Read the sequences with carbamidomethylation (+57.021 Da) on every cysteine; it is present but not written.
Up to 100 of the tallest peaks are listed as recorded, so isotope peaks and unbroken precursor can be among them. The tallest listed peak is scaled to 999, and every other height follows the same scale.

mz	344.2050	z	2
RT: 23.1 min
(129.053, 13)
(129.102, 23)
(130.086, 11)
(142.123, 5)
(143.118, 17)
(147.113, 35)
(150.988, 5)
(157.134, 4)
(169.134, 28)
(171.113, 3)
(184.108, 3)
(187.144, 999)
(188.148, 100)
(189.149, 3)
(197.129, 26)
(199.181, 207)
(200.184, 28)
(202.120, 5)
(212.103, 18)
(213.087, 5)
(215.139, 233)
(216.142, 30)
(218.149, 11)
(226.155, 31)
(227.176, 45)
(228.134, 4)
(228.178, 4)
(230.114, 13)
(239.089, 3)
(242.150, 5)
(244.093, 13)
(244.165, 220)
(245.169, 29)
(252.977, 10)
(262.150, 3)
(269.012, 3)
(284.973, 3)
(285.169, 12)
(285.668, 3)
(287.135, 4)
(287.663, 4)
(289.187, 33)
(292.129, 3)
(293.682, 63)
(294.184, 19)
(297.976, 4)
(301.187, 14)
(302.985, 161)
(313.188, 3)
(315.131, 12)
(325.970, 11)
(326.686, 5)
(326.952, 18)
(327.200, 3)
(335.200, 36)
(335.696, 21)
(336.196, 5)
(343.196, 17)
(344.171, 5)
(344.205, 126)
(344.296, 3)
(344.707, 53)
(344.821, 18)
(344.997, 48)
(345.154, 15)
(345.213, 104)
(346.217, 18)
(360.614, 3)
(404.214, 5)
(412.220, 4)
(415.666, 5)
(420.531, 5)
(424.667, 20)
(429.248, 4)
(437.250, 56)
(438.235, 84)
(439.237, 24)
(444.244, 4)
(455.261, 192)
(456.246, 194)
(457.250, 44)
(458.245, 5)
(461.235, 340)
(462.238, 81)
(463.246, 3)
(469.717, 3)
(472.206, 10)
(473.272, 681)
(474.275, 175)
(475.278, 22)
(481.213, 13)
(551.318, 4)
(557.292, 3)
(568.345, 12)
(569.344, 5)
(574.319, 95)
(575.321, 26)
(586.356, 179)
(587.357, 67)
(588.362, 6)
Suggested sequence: TLQTPK
Confidence: high
Alternative assignments: nothing close
Calculated mass: 686.3963 Da
Intensity explained: 69%
Backbone bonds with an ion: 4 of 5
Protein: Uncharacterized protein C19orf44 (C19orf44, Q9H6X5)
Location: 195-200
Order not fixed by the main ion series: Q3-T4
Matched peaks: 129.102 y(1)-H2O, 130.086 y(1)-NH3, 147.113 y(1), 187.144 a(2), 188.148 a(2) 13C, 189.149 a(2) 13C2, 197.129 b(2)-H2O, 202.120 int(QT-CO), 212.103 int(QT-H2O), 215.139 b(2), 216.142 b(2) 13C, 226.155 y(2)-H2O, 228.134 y(4)-H2O++, 230.114 int(QT), 242.150 int(LQ), 244.165 y(2), 245.169 y(2) 13C, 285.169 y(5)-NH3++, 285.668 y(5)-NH3++ 13C, 293.682 y(5)++, 294.184 y(5)++ 13C, 327.200 y(3)-H2O, 335.200 prec-H2O++, 335.696 prec-NH3++, 336.196 prec-NH3++ 13C, 343.196 int(LQT), 344.205 prec++, 344.707 prec++ 13C, 444.244 b(4), 455.261 y(4)-H2O, 456.246 y(4)-NH3, 457.250 y(4)-NH3 13C, 473.272 y(4), 474.275 y(4) 13C, 475.278 y(4) 13C2, 568.345 y(5)-H2O, 569.344 y(5)-H2O 13C, 586.356 y(5), 587.357 y(5) 13C, 588.362 y(5) 13C2

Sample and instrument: The origin of the sample is Homo sapiens. Proteolysis: trypsin. Precursor fragmentation: HCD.